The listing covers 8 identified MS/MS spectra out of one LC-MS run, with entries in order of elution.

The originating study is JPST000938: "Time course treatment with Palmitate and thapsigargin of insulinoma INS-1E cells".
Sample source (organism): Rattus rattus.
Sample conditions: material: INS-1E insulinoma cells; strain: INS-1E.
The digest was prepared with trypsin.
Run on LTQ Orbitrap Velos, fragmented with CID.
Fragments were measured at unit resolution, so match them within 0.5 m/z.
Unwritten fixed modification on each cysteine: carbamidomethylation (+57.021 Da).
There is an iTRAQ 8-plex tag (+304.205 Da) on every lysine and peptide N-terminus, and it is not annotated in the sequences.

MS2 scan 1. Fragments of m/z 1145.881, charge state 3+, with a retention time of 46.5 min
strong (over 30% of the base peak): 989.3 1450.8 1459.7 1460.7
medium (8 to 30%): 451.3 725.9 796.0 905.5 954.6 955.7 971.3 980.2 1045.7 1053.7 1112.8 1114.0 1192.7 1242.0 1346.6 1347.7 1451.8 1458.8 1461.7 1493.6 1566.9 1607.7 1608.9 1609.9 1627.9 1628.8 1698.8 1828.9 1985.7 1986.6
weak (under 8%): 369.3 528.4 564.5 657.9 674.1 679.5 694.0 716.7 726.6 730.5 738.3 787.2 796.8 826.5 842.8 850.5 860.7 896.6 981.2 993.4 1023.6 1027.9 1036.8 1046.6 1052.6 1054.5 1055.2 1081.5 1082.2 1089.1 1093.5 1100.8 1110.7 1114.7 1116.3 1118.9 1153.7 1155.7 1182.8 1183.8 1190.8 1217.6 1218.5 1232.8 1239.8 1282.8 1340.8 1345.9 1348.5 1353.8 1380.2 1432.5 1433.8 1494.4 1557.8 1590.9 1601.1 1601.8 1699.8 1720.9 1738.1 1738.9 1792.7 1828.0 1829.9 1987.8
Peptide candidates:
  AM(ox)QNCEYELPAAEGTPNGEVGAM(ox)DLK (confident)
Molecular formula: C130[13C]14H231N37[15N]2O51S3; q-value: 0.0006
Annotated peaks: 451.3 y(1), 564.5 y(2), 679.5 y(3), 725.9 y(11)²⁺, 796.0 y(13)-H2O²⁺, 826.5 y(4), 954.6 y(6), 955.7 y(6)+i, 980.2 y(17)-H2O²⁺, 989.3 y(17)²⁺, 1045.7 y(18)²⁺, 1053.7 y(7), 1217.6 b(7), 1218.5 b(7)+i, 1239.8 y(9), 1242.0 b(20)²⁺, 1346.6 b(8), 1347.7 b(8)+i, 1353.8 y(10), 1433.8 y(11)-NH3, 1450.8 y(11), 1451.8 y(11)+i, 1459.7 b(9), 1460.7 b(9)+i, 1493.6 b(25)²⁺, 1590.9 y(13)-H2O, 1608.9 y(13), 1609.9 y(13)+i, 1627.9 b(11), 1628.8 b(11)+i, 1698.8 b(12), 1699.8 b(12)+i, 1720.9 y(14)-NH3, 1828.0 b(13)

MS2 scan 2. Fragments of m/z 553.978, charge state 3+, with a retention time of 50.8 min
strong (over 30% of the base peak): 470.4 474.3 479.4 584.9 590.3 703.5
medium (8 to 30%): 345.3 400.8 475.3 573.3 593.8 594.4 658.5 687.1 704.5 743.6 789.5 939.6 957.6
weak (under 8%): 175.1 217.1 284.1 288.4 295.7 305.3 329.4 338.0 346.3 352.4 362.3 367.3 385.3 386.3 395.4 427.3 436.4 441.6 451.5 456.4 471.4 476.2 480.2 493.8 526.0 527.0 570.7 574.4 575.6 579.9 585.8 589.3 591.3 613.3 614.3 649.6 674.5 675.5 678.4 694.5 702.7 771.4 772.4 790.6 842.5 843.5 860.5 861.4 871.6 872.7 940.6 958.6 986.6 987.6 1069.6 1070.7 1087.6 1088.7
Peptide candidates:
  GIDLPADTVEGLR (confident)
Molecular formula: C65[13C]7H122N19[15N]O24; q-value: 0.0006
Annotated peaks: 175.1 y(1), 288.4 y(2), 345.3 y(3), 362.3 b(1), 400.8 b(5)²⁺, 436.4 b(6)²⁺, 470.4 y(9)-H2O²⁺, 474.3 y(4), 479.4 y(9)²⁺, 527.0 y(10)-H2O²⁺, 573.3 y(5), 574.4 y(5)+i, 590.3 b(3), 591.3 b(3)+i, 593.8 b(9)²⁺ or y(11)²⁺, 658.5 b(10)²⁺, 674.5 y(6), 687.1 b(11)²⁺, 703.5 b(4), 704.5 b(4)+i, 743.6 b(12)²⁺, 771.4 y(7)-H2O, 789.5 y(7), 790.6 y(7)+i, 842.5 y(8)-H2O, 843.5 y(8)-H2O+i, 860.5 y(8), 861.4 y(8)+i, 871.6 b(6), 872.7 b(6)+i, 939.6 y(9)-H2O, 940.6 y(9)-H2O+i, 957.6 y(9), 958.6 y(9)+i, 986.6 b(7), 987.6 b(7)+i, 1069.6 b(8)-H2O, 1087.6 b(8), 1088.7 b(8)+i

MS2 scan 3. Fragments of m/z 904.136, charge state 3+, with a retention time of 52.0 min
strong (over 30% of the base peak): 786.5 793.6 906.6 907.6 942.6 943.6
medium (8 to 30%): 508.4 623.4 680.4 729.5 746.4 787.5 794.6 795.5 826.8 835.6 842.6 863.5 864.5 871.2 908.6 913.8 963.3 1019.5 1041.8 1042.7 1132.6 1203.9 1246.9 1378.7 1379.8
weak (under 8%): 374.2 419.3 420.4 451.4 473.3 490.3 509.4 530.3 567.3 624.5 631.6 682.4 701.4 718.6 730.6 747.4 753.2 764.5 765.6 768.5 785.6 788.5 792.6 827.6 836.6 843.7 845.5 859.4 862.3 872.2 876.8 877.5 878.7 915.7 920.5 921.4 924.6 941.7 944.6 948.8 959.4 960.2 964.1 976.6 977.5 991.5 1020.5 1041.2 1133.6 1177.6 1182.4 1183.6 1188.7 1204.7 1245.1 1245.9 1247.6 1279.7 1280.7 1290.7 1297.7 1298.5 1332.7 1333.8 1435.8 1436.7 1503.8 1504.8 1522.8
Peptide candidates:
  EQLMSQEERSFQEYLGK (fairly confident)
Molecular formula: C104[13C]14H188N30[15N]2O38S; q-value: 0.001
Annotated peaks: 451.4 y(1), 508.4 y(2), 509.4 y(2)+i, 826.8 b(11)-H2O²⁺ or b(11)-NH3²⁺, 835.6 b(11)²⁺, 845.5 y(11)²⁺, 913.8 y(5), 1041.8 y(6), 1042.7 y(6)+i, 1132.6 b(7)-H2O, 1188.7 y(7), 1279.7 b(8), 1280.7 b(8)+i, 1435.8 b(9), 1436.7 b(9)+i, 1522.8 b(10)

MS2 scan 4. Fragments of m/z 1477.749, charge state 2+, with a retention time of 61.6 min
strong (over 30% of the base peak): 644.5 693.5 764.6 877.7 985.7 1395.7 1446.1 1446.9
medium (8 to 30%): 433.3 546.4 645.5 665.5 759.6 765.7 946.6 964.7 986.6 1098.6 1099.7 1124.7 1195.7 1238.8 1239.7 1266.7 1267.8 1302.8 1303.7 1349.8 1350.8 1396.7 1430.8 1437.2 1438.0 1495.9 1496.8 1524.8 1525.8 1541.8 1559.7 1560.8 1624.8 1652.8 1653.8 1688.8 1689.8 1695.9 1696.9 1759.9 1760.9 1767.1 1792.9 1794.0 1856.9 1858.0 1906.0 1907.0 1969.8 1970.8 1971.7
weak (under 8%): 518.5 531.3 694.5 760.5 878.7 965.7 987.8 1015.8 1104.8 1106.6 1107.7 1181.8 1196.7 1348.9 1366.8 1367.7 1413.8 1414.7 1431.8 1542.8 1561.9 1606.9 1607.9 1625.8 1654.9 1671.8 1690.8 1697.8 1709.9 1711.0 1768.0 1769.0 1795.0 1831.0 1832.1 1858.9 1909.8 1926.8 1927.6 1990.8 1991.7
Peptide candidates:
  QLFALSCAAEEQGM(ox)LPEDLSGVIR (confident)
Molecular formula: C120[13C]7H208N33[15N]O42S2; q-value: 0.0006
Annotated peaks: 433.3 b(1), 518.5 a(2), 531.3 y(5), 546.4 b(2), 644.5 y(6), 645.5 y(6)+i, 665.5 a(3), 693.5 b(3), 694.5 b(3)+i, 759.6 y(7), 760.5 y(7)+i, 764.6 b(4), 765.7 b(4)+i, 877.7 b(5), 878.7 b(5)+i, 946.6 b(6)-H2O, 964.7 b(6), 965.7 b(6)+i, 985.7 y(9), 986.6 y(9)+i, 1098.6 y(10), 1099.7 y(10)+i, 1106.6 b(7)-H2O, 1124.7 b(7), 1195.7 b(8), 1196.7 b(8)+i, 1238.8 a(9), 1266.7 b(9), 1267.8 b(9)+i, 1302.8 y(12), 1303.7 y(12)+i, 1395.7 b(10), 1396.7 b(10)+i, 1413.8 y(13)-NH3, 1414.7 y(13)-NH3+i, 1430.8 y(13), 1431.8 y(13)+i, 1524.8 b(11), 1525.8 b(11)+i, 1541.8 y(14)-H2O, 1559.7 y(14), 1560.8 y(14)+i, 1652.8 b(12), 1653.8 b(12)+i, 1671.8 y(15)-NH3, 1688.8 y(15), 1689.8 y(15)+i, 1709.9 b(13), 1711.0 b(13)+i, 1759.9 y(16), 1760.9 y(16)+i, 1831.0 y(17), 1832.1 y(17)+i, 1856.9 b(14), 1858.0 b(14)+i, 1969.8 b(15), 1970.8 b(15)+i

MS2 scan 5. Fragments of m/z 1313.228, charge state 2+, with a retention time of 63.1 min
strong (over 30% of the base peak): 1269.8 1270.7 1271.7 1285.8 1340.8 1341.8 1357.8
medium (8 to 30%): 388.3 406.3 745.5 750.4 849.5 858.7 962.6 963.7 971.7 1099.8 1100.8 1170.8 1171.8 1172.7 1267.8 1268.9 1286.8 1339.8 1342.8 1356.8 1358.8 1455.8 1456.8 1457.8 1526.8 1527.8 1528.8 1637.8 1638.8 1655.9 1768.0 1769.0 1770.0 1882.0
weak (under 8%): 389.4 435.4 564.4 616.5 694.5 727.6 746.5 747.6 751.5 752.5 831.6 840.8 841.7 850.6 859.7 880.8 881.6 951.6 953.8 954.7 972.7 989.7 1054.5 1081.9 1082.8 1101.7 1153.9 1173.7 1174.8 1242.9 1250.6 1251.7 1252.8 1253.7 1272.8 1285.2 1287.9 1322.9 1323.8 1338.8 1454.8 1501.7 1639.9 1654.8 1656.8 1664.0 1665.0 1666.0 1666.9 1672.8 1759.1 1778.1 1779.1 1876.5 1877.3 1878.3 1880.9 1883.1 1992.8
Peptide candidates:
  TPIEILQADAPPIIVGEEYPR (confident)
Molecular formula: C113[13C]7H193N28[15N]O36; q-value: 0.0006
Annotated peaks: 406.3 b(1), 435.4 y(3), 564.4 y(4), 616.5 b(3), 727.6 b(4)-H2O, 745.5 b(4), 746.5 b(4)+i, 750.4 y(6), 751.5 y(6)+i, 831.6 y(7)-H2O, 849.5 y(7), 850.6 y(7)+i, 858.7 b(5), 859.7 b(5)+i, 953.8 b(6)-H2O, 954.7 b(6)-H2O+i, 962.6 y(8), 971.7 b(6), 972.7 b(6)+i, 1099.8 b(7), 1100.8 b(7)+i, 1153.9 b(8)-NH3, 1170.8 b(8), 1171.8 b(8)+i, 1172.7 y(10), 1173.7 y(10)+i, 1251.7 y(11)-H2O, 1252.8 y(11)-NH3, 1253.7 y(11)-NH3+i, 1267.8 b(9)-H2O, 1268.9 b(9)-NH3, 1269.8 y(11), 1285.8 b(9), 1286.8 b(9)+i, 1322.9 y(12)-H2O, 1323.8 y(12)-NH3, 1338.8 b(10)-H2O, 1339.8 b(10)-NH3, 1340.8 y(12), 1356.8 b(10), 1455.8 y(13), 1526.8 y(14), 1637.8 y(15)-NH3, 1638.8 y(15)-NH3+i, 1654.8 y(15), 1664.0 b(13), 1759.1 b(14)-H2O, 1768.0 y(16)

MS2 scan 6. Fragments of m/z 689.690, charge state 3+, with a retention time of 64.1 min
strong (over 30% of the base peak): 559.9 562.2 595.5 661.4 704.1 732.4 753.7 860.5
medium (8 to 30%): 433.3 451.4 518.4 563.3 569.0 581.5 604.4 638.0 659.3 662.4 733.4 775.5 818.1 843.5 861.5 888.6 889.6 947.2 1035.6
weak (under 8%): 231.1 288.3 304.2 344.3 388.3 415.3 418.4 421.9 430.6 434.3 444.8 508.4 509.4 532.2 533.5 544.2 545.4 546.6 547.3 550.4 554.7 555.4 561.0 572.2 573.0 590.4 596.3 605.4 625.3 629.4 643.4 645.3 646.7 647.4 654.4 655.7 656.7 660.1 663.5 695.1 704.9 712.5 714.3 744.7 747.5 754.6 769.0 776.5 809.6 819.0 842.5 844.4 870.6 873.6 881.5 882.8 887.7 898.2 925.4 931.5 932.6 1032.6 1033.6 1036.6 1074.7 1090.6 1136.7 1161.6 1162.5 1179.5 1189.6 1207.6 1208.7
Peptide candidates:
  IEEVLM(ox)TAQAVEEER (confident)
Molecular formula: C80[13C]7H147N22[15N]O32S; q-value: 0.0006
Annotated peaks: 304.2 y(2), 415.3 y(3)-H2O, 418.4 b(1), 433.3 y(3), 434.3 y(3)+i, 518.4 b(6)²⁺, 547.3 b(2), 559.9 b(7)-H2O²⁺, 562.2 y(4), 563.3 y(4)+i, 569.0 b(7)²⁺, 581.5 y(10)-H2O²⁺, 590.4 y(10)²⁺, 595.5 b(8)-H2O²⁺, 604.4 b(8)²⁺, 638.0 y(11)-H2O²⁺, 659.3 b(9)-H2O²⁺ or b(3)-NH3, 661.4 y(5), 662.4 y(5)+i, 704.1 b(10)²⁺, 732.4 y(6), 733.4 y(6)+i, 753.7 b(11)²⁺, 775.5 b(4), 776.5 b(4)+i, 818.1 b(12)²⁺, 843.5 y(7)-NH3, 844.4 y(7)-NH3+i, 860.5 y(7), 861.5 y(7)+i, 870.6 b(5)-H2O, 888.6 b(5), 889.6 b(5)+i, 931.5 y(8), 932.6 y(8)+i, 947.2 b(14)²⁺, 1032.6 y(9), 1033.6 y(9)+i, 1035.6 b(6), 1036.6 b(6)+i, 1136.7 b(7), 1179.5 y(10), 1207.6 b(8), 1208.7 b(8)+i

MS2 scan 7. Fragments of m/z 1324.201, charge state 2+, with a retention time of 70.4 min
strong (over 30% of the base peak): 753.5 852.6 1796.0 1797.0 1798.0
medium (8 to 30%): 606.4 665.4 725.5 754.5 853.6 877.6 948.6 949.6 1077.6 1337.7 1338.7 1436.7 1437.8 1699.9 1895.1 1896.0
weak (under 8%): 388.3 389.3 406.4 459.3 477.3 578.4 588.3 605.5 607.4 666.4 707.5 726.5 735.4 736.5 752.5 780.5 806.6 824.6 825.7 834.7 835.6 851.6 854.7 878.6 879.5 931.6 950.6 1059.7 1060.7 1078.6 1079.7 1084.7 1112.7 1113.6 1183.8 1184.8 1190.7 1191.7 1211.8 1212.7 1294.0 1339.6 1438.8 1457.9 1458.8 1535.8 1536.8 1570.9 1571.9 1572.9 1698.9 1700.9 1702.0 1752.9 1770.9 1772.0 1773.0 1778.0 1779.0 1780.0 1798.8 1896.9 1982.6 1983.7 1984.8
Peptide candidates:
  TAEFVPYVVFIEAPDFETLR (confident)
Molecular formula: C119[13C]7H187N26[15N]O35; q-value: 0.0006
Annotated peaks: 406.4 b(1), 459.3 b(2)-H2O, 477.3 b(2), 578.4 a(3), 588.3 b(3)-H2O, 606.4 b(3), 607.4 b(3)+i, 665.4 y(5), 666.4 y(5)+i, 725.5 a(4), 735.4 b(4)-H2O, 736.5 b(4)-H2O+i, 753.5 b(4), 754.5 b(4)+i, 780.5 y(6), 824.6 a(5), 834.7 b(5)-H2O, 835.6 b(5)-H2O+i, 852.6 b(5), 853.6 b(5)+i, 877.6 y(7), 878.6 y(7)+i, 948.6 y(8), 949.6 b(6), 950.6 b(6)+i, 1059.7 y(9)-H2O, 1060.7 y(9)-H2O+i, 1077.6 y(9), 1078.6 y(9)+i, 1112.7 b(7), 1113.6 b(7)+i, 1190.7 y(10), 1191.7 y(10)+i, 1211.8 b(8), 1212.7 b(8)+i, 1337.7 y(11), 1338.7 y(11)+i, 1436.7 y(12), 1437.8 y(12)+i, 1457.9 b(10), 1458.8 b(10)+i, 1535.8 y(13), 1536.8 y(13)+i, 1570.9 b(11), 1571.9 b(11)+i, 1698.9 y(14), 1699.9 b(12), 1700.9 b(12)+i, 1770.9 b(13), 1772.0 b(13)+i, 1778.0 y(15)-H2O, 1779.0 y(15)-NH3, 1780.0 y(15)-NH3+i, 1796.0 y(15), 1797.0 y(15)+i, 1895.1 y(16), 1896.0 y(16)+i

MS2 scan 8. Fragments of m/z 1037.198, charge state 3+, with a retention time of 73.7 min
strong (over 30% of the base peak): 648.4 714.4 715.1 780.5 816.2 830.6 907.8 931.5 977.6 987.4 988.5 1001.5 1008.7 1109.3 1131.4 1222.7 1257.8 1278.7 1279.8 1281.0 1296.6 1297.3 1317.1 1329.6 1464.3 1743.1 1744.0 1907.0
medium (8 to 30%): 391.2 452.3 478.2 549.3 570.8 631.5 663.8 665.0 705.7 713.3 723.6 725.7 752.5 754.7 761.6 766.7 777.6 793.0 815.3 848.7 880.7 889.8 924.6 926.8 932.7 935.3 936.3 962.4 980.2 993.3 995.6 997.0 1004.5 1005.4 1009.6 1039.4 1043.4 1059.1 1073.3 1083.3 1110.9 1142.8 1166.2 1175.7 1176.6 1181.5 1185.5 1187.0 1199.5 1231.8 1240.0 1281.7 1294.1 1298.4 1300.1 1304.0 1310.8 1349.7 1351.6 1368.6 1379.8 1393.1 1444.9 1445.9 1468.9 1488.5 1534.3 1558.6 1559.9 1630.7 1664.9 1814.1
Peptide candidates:
  FSPYAFNGGTVLAIAGEDFSIVASDTR (confident)
Molecular formula: C134[13C]7H213N34[15N]O44; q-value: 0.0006
Annotated peaks: 391.2 y(3), 452.3 b(1), 478.2 y(4), 549.3 y(5), 648.4 y(6), 761.6 y(7), 815.3 b(13)²⁺, 907.8 b(15)²⁺, 936.3 b(16)²⁺, 995.6 y(9), 1131.4 b(7) or b(19)²⁺, 1166.2 b(20)-H2O²⁺, 1231.8 b(21)²⁺, 1281.0 b(22)²⁺, 1296.6 y(12), 1317.1 b(23)²⁺, 1329.6 y(26)²⁺, 1445.9 b(11), 1558.6 b(12), 1664.9 y(16), 1743.1 b(14), 1744.0 b(14)+i, 1814.1 b(15)